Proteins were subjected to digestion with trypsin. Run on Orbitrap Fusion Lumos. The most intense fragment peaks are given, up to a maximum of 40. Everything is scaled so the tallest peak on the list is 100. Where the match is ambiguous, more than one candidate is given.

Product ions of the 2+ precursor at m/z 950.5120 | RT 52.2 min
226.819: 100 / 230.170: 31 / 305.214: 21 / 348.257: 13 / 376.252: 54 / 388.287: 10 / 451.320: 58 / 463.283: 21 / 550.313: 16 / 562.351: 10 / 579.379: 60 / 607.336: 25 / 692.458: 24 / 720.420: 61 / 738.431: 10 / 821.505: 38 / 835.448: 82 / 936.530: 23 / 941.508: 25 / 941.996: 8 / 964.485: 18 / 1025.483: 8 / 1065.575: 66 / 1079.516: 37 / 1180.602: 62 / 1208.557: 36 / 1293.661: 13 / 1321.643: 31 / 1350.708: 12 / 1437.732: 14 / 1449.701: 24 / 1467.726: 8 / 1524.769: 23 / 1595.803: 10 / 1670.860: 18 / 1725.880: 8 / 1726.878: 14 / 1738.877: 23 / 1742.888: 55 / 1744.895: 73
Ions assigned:
b6: 835.448
y6: 1065.575
y7: 1180.602
b5: 720.420
y2: 579.379
y1: 451.320
b1: 376.252
y4: 821.505
b8: 1079.516
b9: 1208.557
b10: 1321.643
b4: 607.336
prec-H2O^2: 941.508
b11: 1449.701
y3: 692.458
y5: 936.530
y11: 1524.769
b2: 463.283
whole tag: 305.214
b7: 964.485
b3: 550.313
y10: 1437.732
a1: 348.257
y9: 1350.708
y2-NH3: 562.351
prec-NH3^2: 941.996
Candidates: {"[TMTpro]-ASSGLN[Deamidated]EDEIQK[TMTpro]": "99%"}
Mods: a TMTpro tag on the N-terminus, deamidation on N6 and a TMTpro tag on K12; Formula: C68[13C]14H136N16[15N]4O30; Intensity explained: 69%; Bonds covered: 11 of 11; Stretches of unproven order: none